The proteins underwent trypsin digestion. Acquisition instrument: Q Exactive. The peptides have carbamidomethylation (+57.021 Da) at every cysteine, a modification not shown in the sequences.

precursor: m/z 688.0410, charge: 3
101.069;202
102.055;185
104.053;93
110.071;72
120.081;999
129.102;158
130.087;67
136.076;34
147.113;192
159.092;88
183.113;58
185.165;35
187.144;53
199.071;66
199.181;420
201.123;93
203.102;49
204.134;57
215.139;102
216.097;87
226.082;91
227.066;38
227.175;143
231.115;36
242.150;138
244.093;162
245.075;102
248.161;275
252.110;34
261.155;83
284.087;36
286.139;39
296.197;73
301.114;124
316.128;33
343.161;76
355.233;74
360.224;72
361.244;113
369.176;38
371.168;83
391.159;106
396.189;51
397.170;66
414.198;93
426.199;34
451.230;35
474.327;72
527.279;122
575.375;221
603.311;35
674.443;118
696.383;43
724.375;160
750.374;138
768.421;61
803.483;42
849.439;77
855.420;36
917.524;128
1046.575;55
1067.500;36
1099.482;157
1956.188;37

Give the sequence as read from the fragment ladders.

Given a precursor m/z of 688.0410 and a charge of 3+, the neutral mass equals 2061.101 Da.

y ladder as read from the C-terminus, with water plus a proton (19.018) as the base:
y1 147.113: +128.095 = K
y2 248.161: +101.048 = T
y3 361.244: +113.083 = L/I
y4 474.327: +113.083 = L/I
y5 575.375: +101.048 = T
y6 674.443: +99.068 = V
y7 803.483: +129.040 = E
y8 917.524: +114.041 = N
y9 1046.575: +129.051 = E
The last y ion falls 1015.53 short of MH+, which corresponds to a stretch that the mass alone does not identify

Reading the b ions from the N-terminus, with a proton (1.007) as the start:
b2 227.175: +226.168 = a gap consistent with L/I + L/I
b3 355.233: +128.058 = Q
b5 527.279: +172.046 = a gap that fits D + G (order open)
b7 768.421: +241.142 = a gap that fits L/I + Q (order open)

Between the cleavages of b 768.421 and y 1046.575, by the precursor mass: 248.12 = a gap that fits F + T (order open)

Sequence with mass gaps: [226.168 Da]Q[172.046 Da][241.142 Da][248.12 Da]ENEVTLLTK. L is written for L/I.

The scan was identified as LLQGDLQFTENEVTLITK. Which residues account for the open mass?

226.168: LL, 226.168 by calculation
172.046: GD, 172.048 by calculation
241.142: LQ, 241.143 by calculation
248.12: FT, 248.116 by calculation
Whole peptide: calculated 2061.099 Da, measured 2061.101.

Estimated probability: 99%
Assignments: 147.113 (y1+) | 248.161 (y2+) | 361.244 (y3+) | 474.327 (y4+) | 575.375 (y5+) | 674.443 (y6+) | 803.483 (y7+) | 917.524 (y8+) | 1046.575 (y9+) | 227.175 (b2+) | 355.233 (b3+) | 527.279 (b5+) | 768.421 (b7+) | 129.102 (y1-H2O+) | 130.087 (y1-NH3+) | 199.181 (a2+) | 183.113 (int VT-H2O) | 187.144 (int TL-CO) | 201.123 (int VT) | 215.139 (int TL) | 216.097 (int EN-CO) | 226.082 (int EN-H2O) | 242.150 (int LQ) | 244.093 (int EN) | 286.139 (int GDL) | 301.114 (int QGD) | 343.161 (int NEV) | 414.198 (int LQGD) | 102.055 (E immonium) | 120.081 (F immonium)